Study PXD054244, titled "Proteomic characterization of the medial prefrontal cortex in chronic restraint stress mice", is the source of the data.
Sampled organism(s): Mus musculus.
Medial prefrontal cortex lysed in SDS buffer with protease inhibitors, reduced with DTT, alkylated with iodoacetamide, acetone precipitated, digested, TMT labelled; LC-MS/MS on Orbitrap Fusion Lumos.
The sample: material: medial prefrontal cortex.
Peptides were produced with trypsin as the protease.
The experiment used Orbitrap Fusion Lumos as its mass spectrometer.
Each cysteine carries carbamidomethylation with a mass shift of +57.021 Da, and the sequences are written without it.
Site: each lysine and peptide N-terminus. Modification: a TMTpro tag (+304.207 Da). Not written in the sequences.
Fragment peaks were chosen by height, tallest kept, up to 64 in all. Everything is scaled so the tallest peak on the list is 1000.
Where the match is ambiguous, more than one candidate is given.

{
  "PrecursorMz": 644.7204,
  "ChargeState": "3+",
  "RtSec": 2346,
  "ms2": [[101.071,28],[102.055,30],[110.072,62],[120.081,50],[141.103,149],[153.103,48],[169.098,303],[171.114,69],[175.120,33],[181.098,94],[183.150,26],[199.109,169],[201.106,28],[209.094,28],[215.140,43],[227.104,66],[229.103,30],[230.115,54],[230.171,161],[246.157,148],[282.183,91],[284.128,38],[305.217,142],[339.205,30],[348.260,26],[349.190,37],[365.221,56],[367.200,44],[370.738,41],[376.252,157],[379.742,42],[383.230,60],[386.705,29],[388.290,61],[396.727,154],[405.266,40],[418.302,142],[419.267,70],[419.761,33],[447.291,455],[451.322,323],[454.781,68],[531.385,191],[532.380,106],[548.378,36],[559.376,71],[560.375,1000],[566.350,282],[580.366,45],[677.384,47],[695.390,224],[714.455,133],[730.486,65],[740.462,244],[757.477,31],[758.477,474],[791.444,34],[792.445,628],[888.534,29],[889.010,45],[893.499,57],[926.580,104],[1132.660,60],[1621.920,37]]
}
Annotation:
451.32 y1 +K
566.35 y2 +D
695.39 y3 +E
792.45 y4 +P
396.73 y4^2
893.50 y5 +T
376.25 b1 +A
447.29 b2 +A
560.38 b3 +L
758.48 b5 +PT
677.38 y3-H2O
740.46 b5-H2O
348.26 a1
532.38 a3
730.49 a5
141.10 int. PA-CO
169.10 int. PA
171.11 int. PT-CO
181.10 int. PT-H2O
199.11 int. PT
209.09 int. PE-H2O
215.14 int. LT
227.10 int. PE
282.18 int. ALP
367.20 int. PTPA
383.23 int. ALPT
102.06 imm. E
305.22 intact tag
Leading candidate: AALPTPALTPEDK
Conf.: 99%
Mods: only the fixed ones
Precursor error: +8.7 ppm
Matched intensity: 72%
Source protein: Tyrosine-protein phosphatase non-receptor type 23 (Ptpn23, Q6PB44)
Residues: 540-552
Taxon: Mus musculus
Order not fixed by the main ion series: P4-T5, P6-L8